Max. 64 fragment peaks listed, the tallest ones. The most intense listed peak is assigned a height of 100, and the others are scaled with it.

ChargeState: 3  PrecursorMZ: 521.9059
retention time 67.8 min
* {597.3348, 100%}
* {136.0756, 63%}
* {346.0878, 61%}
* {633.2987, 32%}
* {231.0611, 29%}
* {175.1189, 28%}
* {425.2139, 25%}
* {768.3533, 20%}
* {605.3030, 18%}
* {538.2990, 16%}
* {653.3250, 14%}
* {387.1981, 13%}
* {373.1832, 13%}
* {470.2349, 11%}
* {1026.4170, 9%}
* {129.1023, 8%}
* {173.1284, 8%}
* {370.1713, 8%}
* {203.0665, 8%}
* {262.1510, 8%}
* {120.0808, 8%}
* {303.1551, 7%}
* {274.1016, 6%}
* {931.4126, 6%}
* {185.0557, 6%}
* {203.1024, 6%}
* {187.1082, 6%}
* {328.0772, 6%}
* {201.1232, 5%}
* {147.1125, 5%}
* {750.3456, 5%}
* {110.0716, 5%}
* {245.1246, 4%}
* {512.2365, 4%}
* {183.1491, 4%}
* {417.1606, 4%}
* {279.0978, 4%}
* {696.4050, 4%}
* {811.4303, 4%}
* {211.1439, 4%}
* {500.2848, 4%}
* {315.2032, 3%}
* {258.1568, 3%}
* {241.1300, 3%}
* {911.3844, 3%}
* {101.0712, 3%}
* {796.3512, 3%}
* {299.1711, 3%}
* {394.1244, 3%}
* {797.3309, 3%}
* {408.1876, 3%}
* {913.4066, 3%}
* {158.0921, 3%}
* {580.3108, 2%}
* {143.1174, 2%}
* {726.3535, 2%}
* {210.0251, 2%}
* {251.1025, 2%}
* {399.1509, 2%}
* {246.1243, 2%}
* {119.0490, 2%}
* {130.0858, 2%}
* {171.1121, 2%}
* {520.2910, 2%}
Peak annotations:
  136.0756 immonium Y
  158.0921 y1-NH3
  175.1189 y1
  241.1300 b2-NH3
  245.1246 y2-NH3
  251.1025 int. YS
  258.1568 b2
  262.1510 y2
  279.0978 int. YD
  373.1832 b3
  394.1244 int. YDD
  408.1876 y3-NH3
  425.2139 y3
  470.2349 b4
  520.2910 y4-H2O
  538.2990 y4
  605.3030 a5
  633.2987 b5
  653.3250 y5
  750.3456 y6-H2O
  768.3533 y6
  911.3844 b7
  913.4066 y7-H2O
  931.4126 y7
  1026.4170 b8
Match: TRDPYYDDLYSR [99%]
Molecular formula: C69H98N18O24; Calculated mass: 1562.7001 Da; Share of listed intensity explained: 46%; Bonds covered: 10 of 11; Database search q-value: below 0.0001; Source protein: Uncharacterized protein (DPMN_101644, A0A9D4LI39); Position in protein: 202-213; Neutral mass: 1562.696 Da; Order not shown by the fragments: T1-R2
Likely also present: DDDVPLPDR/2 at m/z 521.25, with b2 231.0611, b3 346.0878, y3 387.1981, y4 500.2848, y5 597.3348, y6 696.4050, y7 811.4303

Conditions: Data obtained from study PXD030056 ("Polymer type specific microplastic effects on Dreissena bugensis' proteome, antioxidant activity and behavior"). The material is from Dreissena rostriformis bugensis. Sample conditions: material: digestive gland. The proteins had been digested by trypsin. The peptides were measured on Q Exactive HF-X.